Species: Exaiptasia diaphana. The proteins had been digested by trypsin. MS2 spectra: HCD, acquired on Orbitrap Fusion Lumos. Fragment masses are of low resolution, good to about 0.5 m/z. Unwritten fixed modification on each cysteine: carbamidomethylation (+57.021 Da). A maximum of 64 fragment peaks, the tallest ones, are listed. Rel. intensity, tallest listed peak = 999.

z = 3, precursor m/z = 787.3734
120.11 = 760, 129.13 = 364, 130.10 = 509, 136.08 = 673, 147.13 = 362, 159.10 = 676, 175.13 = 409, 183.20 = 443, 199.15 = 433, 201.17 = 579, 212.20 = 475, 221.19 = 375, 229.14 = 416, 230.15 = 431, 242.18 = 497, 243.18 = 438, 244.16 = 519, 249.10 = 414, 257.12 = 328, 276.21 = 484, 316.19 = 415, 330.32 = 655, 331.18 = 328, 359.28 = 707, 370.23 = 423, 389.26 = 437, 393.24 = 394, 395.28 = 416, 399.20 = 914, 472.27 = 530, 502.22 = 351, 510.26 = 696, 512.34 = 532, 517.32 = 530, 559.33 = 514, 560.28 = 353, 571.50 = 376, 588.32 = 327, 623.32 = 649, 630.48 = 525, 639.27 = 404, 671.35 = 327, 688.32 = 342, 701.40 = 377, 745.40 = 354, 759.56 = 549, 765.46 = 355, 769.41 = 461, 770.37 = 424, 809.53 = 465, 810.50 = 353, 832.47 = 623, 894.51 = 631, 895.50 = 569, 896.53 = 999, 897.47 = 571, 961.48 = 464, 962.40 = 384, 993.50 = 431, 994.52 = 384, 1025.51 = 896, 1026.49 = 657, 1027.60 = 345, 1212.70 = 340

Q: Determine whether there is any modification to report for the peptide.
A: Yes. To be listed: oxidation on M17.

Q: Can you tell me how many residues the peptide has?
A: 19 amino acid residues.

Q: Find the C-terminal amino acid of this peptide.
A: Lysine, symbol K.

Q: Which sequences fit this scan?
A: LQQFIAEYNDIESWLDM[Oxidation]TK - firm, 99%

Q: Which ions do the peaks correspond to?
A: 147.13: y1, 395.28: y3, 510.26: y4, 623.32: y5, 809.53: y6, 896.53: y7, 1025.51: y8, 242.18: b2, 370.23: b3, 517.32: b4, 630.48: b5, 701.40: b6, 993.50: b8, 129.13: y1-18, 120.11: F immonium, 136.08: Y immonium, 159.10: W immonium, 897.47: y7 M+1, 1026.49: y8 M+1

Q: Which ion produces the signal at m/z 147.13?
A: The identity of the m/z 147.13 peak is y1: the last residue (K), charge 1+.

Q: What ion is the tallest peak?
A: m/z: 896.53 | Ion: y7 | Description: the last 7 residues (SWLDMTK), charge 1+